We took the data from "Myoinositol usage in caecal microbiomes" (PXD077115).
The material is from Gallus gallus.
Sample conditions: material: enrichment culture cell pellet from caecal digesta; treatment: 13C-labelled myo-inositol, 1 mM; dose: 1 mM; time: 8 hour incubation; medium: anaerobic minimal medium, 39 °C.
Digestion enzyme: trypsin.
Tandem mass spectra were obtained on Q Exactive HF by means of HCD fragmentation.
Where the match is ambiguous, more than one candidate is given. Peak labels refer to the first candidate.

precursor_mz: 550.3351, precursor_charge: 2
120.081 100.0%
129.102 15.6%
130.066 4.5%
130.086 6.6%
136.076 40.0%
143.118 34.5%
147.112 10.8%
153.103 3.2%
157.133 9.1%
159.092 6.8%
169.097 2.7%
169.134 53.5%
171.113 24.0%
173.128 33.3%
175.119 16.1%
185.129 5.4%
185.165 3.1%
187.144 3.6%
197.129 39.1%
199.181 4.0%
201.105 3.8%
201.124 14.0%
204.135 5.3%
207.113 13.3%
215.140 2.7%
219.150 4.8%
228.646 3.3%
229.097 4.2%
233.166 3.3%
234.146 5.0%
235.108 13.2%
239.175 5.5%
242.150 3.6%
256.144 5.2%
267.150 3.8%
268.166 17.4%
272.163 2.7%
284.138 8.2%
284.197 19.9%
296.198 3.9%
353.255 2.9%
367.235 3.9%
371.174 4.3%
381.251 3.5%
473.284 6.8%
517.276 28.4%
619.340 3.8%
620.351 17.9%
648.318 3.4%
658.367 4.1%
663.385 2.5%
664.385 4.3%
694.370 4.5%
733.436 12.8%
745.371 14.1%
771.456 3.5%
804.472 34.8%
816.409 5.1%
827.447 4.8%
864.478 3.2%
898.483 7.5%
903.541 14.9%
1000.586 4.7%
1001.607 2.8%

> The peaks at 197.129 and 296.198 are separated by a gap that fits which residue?
Delta = 99.069; match: valine (V) (residue mass 99.068).

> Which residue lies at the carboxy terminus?
R (arginine).

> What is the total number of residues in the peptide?
It has 10 residues.

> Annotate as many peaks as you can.
175.12 → y1 +R
473.28 → y4 +ALN
620.35 → y5 +F
733.44 → y6 +L
804.47 → y7 +A
903.54 → y8 +V
1000.59 → y9 +P
197.13 → b2 +VP
296.20 → b3 +V
367.24 → b4 +A
169.13 → a2
143.12 → internal VA-CO
157.13 → internal AL-CO
171.11 → internal VA
185.13 → internal AL
268.17 → internal PVA
284.20 → internal VAL
381.25 → internal PVAL
120.08 → immonium F

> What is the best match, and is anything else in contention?
VPVALFALNR
Confidence in the match: 99%

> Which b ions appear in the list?
b2, b3 and b4.

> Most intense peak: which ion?
Peak at m/z 120.081, assigned immonium F: the immonium ion of phenylalanine.

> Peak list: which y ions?
y1, y4, y5, y6, y7, y8 and y9.

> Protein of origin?
Xaa-Pro dipeptidase (PEPD, A0A8V1A490), residues 281 to 290; number of other genes with the same peptide: 1.